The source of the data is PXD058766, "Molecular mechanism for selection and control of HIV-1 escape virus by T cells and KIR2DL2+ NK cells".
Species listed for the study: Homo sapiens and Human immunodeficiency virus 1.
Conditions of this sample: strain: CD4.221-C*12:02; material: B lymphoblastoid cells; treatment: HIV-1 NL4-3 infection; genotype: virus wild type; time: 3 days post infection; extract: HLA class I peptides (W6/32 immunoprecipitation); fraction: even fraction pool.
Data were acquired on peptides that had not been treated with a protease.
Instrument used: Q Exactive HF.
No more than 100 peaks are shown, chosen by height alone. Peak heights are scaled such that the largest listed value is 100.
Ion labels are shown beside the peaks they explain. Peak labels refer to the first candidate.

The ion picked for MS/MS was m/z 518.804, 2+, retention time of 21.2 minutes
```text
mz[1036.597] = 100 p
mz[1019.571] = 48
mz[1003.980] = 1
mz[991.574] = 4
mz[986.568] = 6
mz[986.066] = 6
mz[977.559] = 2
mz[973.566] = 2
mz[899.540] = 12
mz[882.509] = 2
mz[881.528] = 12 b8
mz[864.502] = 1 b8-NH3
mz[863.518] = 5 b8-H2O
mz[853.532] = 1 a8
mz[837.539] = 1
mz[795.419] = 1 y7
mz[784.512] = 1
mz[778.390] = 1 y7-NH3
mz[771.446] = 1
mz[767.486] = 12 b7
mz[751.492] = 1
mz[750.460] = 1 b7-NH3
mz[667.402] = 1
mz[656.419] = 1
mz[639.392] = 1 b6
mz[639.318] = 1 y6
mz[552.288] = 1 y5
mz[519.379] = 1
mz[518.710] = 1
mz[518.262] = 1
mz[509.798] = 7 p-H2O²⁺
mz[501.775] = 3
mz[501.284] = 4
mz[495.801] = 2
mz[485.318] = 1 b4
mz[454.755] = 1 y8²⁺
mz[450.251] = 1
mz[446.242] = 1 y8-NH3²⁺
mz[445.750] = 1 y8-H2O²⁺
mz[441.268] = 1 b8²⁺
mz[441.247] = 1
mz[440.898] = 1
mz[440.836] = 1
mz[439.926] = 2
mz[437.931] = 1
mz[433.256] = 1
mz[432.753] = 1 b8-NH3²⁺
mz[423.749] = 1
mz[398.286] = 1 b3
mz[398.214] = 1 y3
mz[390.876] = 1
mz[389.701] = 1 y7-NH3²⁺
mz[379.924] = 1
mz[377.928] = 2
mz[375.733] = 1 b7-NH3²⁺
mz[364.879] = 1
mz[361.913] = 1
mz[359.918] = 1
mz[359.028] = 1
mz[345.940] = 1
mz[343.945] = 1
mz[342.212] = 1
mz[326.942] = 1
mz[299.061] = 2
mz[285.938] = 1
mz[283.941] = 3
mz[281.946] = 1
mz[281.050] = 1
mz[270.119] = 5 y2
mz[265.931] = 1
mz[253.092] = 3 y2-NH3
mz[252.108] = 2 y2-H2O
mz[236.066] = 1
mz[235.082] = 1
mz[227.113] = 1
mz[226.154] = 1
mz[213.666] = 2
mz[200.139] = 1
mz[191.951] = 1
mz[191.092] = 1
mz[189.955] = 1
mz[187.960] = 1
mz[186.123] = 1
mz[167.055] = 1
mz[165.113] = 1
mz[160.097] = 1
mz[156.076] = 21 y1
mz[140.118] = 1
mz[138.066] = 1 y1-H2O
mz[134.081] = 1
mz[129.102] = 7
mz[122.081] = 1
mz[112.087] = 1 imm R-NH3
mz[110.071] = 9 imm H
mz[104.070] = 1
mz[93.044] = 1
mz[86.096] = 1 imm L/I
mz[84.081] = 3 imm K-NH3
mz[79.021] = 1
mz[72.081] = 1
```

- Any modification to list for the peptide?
  None to report.

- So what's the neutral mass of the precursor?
  Evaluating 2 × (m/z − 1.00728) gives 1035.593 Da.

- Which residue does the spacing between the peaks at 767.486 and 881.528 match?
  Difference 114.042, in line with asparagine (N) (residue mass 114.043).

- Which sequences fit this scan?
  #1 KIRSPGKNH (prob. 0.99)

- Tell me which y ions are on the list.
  y1, y2, y3, y5, y6, y7 and y8.

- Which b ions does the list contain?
  b3, b4, b6, b7 and b8.

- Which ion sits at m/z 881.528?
  The identity of the m/z 881.528 peak is b8: the first 8 residues (KIRSPGKN), charge 1+.